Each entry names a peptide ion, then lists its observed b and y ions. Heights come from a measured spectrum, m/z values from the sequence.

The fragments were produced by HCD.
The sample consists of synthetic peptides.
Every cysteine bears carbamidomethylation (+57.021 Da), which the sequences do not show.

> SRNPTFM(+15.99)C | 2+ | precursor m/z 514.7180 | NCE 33
```
179.05  83 y1,
244.14  11 b2,
278.65  3 b5²⁺,
326.08  56 y2,
358.18  31 b3,
425.70  5 b7²⁺,
455.24  4 b4,
473.15  10 y3,
556.28  50 b5,
671.25  4 y5,
703.35  100 b6,
850.39  42 b7
```

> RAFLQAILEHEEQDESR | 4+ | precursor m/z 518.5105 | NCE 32
```
175.12  8 y1,
228.15  5 b2,
244.65  3 b4²⁺,
262.15  30 y2,
308.68  16 b5²⁺,
344.20  5 b6²⁺,
375.21  96 b3,
391.19  20 y3,
488.30  100 b4,
506.22  22 y4,
515.22  84 y8²⁺,
616.36  55 b5,
634.28  14 y5,
636.28  91 y10²⁺,
687.39  53 b6,
692.82  35 y11²⁺,
728.34  60 y12²⁺,
763.32  27 y6,
792.37  2 y13²⁺,
800.48  4 b7,
892.36  39 y7,
1029.42  23 y8,
1158.47  11 y9,
1271.55  4 y10
```

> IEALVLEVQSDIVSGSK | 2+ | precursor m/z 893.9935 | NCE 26
```
147.11  3 y1,
234.14  2 y2,
243.13  17 b2,
291.17  6 y3,
314.17  44 b3,
378.20  21 y4,
427.26  31 b4,
477.27  10 y5,
526.32  44 b5,
590.35  6 y6,
631.34  1 y12²⁺,
639.41  16 b6,
680.87  3 y13²⁺,
705.38  11 y7,
737.41  3 y14²⁺,
768.45  18 b7,
772.93  4 y15²⁺,
792.41  27 y8,
867.52  13 b8,
920.47  40 y9,
995.58  4 b9,
1019.54  49 y10,
1148.58  66 y11,
1197.64  1 b11,
1261.66  100 y12,
1310.72  3 b12,
1360.73  39 y13,
1409.79  2 b13,
1473.82  6 y14,
1544.85  6 y15
```